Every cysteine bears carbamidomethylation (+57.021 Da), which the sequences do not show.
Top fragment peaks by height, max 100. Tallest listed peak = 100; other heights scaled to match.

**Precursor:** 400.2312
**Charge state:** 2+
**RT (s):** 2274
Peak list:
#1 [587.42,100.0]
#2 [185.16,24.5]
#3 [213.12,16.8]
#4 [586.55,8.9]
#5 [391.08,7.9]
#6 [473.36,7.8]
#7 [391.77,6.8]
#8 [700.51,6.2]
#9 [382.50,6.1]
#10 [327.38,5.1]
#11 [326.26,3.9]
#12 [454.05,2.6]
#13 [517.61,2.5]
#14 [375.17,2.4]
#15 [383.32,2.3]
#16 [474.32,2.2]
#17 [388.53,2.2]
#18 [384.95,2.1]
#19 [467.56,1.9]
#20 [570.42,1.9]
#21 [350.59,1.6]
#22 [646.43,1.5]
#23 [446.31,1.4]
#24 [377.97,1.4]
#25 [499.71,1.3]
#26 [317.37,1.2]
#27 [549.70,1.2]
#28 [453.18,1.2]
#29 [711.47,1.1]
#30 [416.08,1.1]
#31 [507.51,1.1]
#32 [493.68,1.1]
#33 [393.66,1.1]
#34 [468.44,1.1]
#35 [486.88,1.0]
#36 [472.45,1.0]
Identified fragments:
y3 +GNK(+8.01): 326.26
y4 +F: 473.36
y5 +N: 587.42
y6 +I: 700.51
b2 +VI: 213.12
b3 +N: 327.38
b4 +F: 474.32
a2: 185.16
Possible identities:
- VINFGNK(+8.01)	firm, 98%
Modifications: a heavy SILAC label on K7; Theoretical neutral mass: 798.4479 Da; Share of listed intensity explained: 71%; Bonds covered: 4 of 6; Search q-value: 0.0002; Order not fixed by the main ion series: G5-K7

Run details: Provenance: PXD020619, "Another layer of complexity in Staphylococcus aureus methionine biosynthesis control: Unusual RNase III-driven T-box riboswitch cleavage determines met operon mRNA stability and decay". organism=Staphylococcus aureus subsp. aureus str. Newman. enzyme=trypsin. Fragmented using CID. Low-resolution MS/MS; allow 0.5 m/z on fragment masses.